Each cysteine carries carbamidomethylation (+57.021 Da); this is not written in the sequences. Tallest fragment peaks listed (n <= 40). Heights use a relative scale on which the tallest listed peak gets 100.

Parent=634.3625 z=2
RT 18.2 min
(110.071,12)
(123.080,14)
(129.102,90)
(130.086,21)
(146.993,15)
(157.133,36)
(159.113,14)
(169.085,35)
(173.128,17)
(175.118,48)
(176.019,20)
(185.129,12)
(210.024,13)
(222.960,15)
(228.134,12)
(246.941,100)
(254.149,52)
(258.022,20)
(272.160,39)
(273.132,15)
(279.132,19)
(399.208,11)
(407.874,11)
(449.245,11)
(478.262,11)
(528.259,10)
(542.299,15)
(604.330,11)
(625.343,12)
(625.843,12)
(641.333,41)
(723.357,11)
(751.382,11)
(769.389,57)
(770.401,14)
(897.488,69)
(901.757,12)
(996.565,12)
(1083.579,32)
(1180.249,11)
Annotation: y7 (897.488), y6 (769.389), b3-H2O (254.149), y1 (175.118), y5 (641.333), b3 (272.160), a2 (157.133), y9 (1083.579), y9++ (542.299), b2 (185.129), parent-NH3++ (625.843), Imm-H (110.071), parent-H2O++ (625.343), y8 (996.565), y6-H2O (751.382), y3 (399.208), y7++ (449.245), y4 (528.259)
Interpretation: ALSVKQLESHR
Assignment confidence: firm
Modifications: none
Molecular formula: C54H94N18O17
Error: +4.7 ppm
Share of listed intensity explained: 50%
Bonds covered: 8 of 10
Protein match: A-kinase anchor protein 4 (AKAP4, Q5JQC9)
Stretches of unproven order: A1-L2, S9-H10

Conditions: Organism of origin: Homo sapiens. Sample conditions: material: ejaculated spermatozoa. The protein sample was treated with trypsin for digestion. Spectra were acquired by HCD fragmentation.